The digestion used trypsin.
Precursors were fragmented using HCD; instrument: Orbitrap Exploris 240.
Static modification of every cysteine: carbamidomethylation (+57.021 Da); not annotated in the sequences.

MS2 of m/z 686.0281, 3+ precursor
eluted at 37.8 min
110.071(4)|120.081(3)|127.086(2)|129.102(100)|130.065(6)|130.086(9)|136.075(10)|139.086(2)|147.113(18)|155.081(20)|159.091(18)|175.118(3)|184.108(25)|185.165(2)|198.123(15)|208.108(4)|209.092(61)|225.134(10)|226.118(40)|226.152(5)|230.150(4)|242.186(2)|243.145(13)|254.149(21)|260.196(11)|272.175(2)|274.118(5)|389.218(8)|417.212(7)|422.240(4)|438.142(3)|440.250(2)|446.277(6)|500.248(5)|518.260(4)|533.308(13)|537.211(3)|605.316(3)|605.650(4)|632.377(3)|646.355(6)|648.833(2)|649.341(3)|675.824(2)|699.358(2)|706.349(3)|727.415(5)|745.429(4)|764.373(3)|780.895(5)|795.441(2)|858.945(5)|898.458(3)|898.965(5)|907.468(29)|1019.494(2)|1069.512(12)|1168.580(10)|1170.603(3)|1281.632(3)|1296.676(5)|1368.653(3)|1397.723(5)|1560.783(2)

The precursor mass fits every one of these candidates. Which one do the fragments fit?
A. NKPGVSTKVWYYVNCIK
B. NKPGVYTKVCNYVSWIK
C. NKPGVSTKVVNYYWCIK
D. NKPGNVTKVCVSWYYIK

NKPGVYTKVCNYVSWIK, choice B. Matched b and y ions per candidate: 7 for A, 15 for B, 7 for C and 5 for D.

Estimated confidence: 0.99
Peak labels: 127.086 -> int(PG-CO), 129.102 -> y_1-H2O, 130.086 -> y_1-NH3, 136.075 -> imm. Y, 147.113 -> y_1, 155.081 -> int(PG), 159.091 -> imm. W, 225.134 -> b_2-H2O, 226.118 -> b_2-NH3, 230.150 -> int(TK), 242.186 -> y_2-H2O, 243.145 -> b_2, 254.149 -> int(PGV), 260.196 -> y_2, 274.118 -> int(SW), 389.218 -> y_6-H2O++, 417.212 -> int(PGVY), 438.142 -> int(CNY), 446.277 -> y_3, 518.260 -> int(PGVYT), 533.308 -> y_4, 537.211 -> int(VCNY), 605.316 -> y_15+++, 605.650 -> y_15+++ isotope, 632.377 -> y_5, 646.355 -> int(PGVYTK), 780.895 -> y_12++, 795.441 -> y_6, 858.945 -> y_14++, 898.458 -> y_15-H2O++, 898.965 -> y_15-H2O++ isotope, 907.468 -> y_15++, 1069.512 -> y_8, 1168.580 -> y_9, 1296.676 -> y_10, 1397.723 -> y_11, 1560.783 -> y_12